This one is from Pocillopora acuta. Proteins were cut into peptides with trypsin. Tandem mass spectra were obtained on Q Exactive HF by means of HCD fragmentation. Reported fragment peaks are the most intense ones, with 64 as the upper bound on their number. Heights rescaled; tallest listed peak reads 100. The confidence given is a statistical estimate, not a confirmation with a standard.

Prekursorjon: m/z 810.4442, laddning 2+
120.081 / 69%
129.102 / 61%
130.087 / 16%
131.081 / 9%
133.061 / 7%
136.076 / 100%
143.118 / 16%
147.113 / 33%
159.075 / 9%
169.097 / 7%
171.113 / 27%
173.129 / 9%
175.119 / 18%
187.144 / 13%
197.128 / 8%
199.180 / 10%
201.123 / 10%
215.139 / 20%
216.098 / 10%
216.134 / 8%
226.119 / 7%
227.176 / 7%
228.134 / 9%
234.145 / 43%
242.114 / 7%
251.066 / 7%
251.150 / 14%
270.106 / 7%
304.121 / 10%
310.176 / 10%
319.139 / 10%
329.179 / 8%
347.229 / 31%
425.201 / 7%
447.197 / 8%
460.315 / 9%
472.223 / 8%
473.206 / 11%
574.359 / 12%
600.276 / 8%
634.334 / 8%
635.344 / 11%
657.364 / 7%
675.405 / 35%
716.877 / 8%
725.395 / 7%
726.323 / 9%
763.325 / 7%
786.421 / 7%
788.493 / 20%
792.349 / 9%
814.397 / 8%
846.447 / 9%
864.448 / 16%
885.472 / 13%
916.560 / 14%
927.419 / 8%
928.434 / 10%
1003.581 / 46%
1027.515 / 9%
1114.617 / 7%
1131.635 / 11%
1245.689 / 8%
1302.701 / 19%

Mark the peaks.
147.11 (y1 +K), 234.15 (y2 +S), 347.23 (y3 +I), 460.32 (y4 +I), 574.36 (y5 +N), 675.41 (y6 +T), 788.49 (y7 +I), 916.56 (y8 +Q), 1003.58 (y9 +S), 1131.64 (y10 +Q), 1245.69 (y11 +N), 1302.70 (y12 +G), 725.40 (y13²⁺ +F), 171.11 (b2 +VA), 129.10 (y1-H2O), 130.09 (y1-NH3), 216.13 (y2-H2O), 1114.62 (y10-NH3), 716.88 (y13-NH3²⁺), 472.22 (b5-NH3), 600.28 (b6-NH3), 814.40 (b8-H2O), 143.12 (a2), 173.13 (int. IS-CO), 187.14 (int. IT-CO), 197.13 (int. IT-H2O), 199.18 (int. II-CO), 201.12 (int. IS), 215.14 (int. IT), 216.10 (int. QS), 227.18 (int. II), 228.13 (int. NI), 319.14 (int. FGN), 447.20 (int. FGNQ), 120.08 (imm F)

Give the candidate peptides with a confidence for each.
VAFGNQSQITNIISK
Estimated confidence: 99%

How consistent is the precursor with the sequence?
Theoretical m/z 810.4412; mass error +3.7 ppm.

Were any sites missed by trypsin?
None present.

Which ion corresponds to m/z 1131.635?
The annotation at m/z 1131.635 is y10, which stands for the last 10 residues (QSQITNIISK), charge 1+.

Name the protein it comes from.
C2 domain-containing protein (pdam_00006781, A0A3M6UWR1, Pocillopora damicornis), residues 1152 to 1166 (not unique: other genes encoding it, 1).